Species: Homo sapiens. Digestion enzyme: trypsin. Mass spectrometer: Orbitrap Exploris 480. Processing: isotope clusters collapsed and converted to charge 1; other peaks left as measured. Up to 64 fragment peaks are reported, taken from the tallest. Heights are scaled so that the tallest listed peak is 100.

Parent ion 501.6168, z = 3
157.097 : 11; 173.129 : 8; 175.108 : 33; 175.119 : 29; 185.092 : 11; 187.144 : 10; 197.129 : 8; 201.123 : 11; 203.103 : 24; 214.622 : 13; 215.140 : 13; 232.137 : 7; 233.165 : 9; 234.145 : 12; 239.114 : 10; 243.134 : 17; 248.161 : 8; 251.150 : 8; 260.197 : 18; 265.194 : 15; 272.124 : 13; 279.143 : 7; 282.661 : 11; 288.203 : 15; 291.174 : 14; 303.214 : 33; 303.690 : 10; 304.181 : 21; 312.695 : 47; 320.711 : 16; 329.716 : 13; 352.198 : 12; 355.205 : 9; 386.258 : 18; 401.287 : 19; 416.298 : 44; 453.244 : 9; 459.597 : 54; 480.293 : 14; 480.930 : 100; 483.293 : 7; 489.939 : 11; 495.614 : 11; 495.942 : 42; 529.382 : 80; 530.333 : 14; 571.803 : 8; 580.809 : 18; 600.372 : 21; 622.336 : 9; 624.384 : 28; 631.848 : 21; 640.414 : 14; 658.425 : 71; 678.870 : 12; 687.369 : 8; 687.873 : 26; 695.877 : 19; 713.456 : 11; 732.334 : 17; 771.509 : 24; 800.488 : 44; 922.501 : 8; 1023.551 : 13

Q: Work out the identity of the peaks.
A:
529.382: y4
658.425: y5
416.298: y3
495.942: parent-NH3(3+)
303.214: y2
687.873: y11(2+)
771.509: y6
386.258: y6(2+)
580.809: y9(2+)
243.134: internal-LE
732.334: b6
320.711: y5-H2O(2+)
265.194: y4(2+)
640.414: y5-H2O
480.293: b4
291.174: b5(2+)
1023.551: y8
215.140: internal-TL
329.716: y5(2+)
678.870: b11(2+)
352.198: internal-TLH
282.661: b5-NH3(2+)
495.614: parent-H2O(3+)
239.114: internal-HT
187.144: internal-TL-CO
453.244: y7-NH3(2+)
571.803: y9-H2O(2+)
251.150: internal-LH
197.129: internal-TL-H2O
922.501: y7
232.137: b4-NH3(2+)

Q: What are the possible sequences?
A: KTLHTC(+47.98)LELLRK
Probability correct: 90%
Other possibilities: none

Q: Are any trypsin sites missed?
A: 2 missed, following K1 and R11.